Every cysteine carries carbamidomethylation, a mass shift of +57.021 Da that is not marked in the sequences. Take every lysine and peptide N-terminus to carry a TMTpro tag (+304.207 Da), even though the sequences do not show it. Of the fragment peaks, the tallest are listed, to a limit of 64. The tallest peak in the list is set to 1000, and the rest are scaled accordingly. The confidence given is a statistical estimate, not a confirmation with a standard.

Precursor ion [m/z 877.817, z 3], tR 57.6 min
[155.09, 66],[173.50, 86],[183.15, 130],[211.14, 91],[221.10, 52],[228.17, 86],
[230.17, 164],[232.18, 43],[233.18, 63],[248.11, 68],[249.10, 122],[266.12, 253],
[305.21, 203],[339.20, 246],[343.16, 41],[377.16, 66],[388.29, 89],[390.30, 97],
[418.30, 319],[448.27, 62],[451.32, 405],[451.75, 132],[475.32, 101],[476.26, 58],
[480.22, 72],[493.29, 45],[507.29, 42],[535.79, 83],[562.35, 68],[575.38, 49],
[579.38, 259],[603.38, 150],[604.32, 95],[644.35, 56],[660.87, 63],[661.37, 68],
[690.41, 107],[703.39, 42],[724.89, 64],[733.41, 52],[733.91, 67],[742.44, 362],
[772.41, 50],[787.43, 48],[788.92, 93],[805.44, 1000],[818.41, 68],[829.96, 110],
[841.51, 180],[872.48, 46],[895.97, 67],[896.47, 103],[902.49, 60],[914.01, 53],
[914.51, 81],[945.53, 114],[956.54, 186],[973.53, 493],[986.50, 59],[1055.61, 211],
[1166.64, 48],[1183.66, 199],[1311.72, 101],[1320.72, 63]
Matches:
  LGQSDPAPLQHQVDVYQK (confident, 99%)
Mods: only the fixed ones
Intensity explained: 81%
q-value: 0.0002
Protein match: Transketolase (Tkt, P50137)
Position in protein: 187-204
Taxon: Rattus norvegicus
Precursor neutral mass: 2630.429 Da
Stretches of unproven order: P8-L9
Explained peaks: 451.32: y1 | 579.38: y2 | 742.44: y3 | 841.51: y4 | 956.54: y5 | 1055.61: y6 | 1320.72: y8 | 660.87: y8²⁺ | 829.96: y11²⁺ | 914.01: y13²⁺ | 418.30: b1 | 475.32: b2 | 603.38: b3 | 690.41: b4 | 805.44: b5 | 902.49: b6 | 973.53: b7 | 1183.66: b9 | 1311.72: b10 | 724.89: b11²⁺ | 788.92: b12²⁺ | 895.97: b14²⁺ | 562.35: y2-NH3 | 787.43: b5-H2O | 1166.64: b9-NH3 | 390.30: a1 | 575.38: a3 | 945.53: a7 | 183.15: internal PL-CO | 211.14: internal PL | 266.12: internal QH | 339.20: internal PLQ | 343.16: internal QVD | 476.26: internal PLQH | 480.22: internal HQVD | 507.29: internal PAPLQ | 604.32: internal PLQHQ | 644.35: internal PAPLQH | 703.39: internal PLQHQV | 305.21: intact tag | 661.37: y8²⁺ isotope | 896.47: b14²⁺ isotope | 914.51: y13²⁺ isotope

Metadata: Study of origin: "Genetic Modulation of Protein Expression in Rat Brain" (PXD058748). The sample was sourced from Rattus norvegicus. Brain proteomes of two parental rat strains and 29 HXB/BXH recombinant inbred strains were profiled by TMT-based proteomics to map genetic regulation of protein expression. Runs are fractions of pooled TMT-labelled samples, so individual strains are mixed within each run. Digestion: trypsin. How were the spectra acquired? On Orbitrap Fusion, using HCD.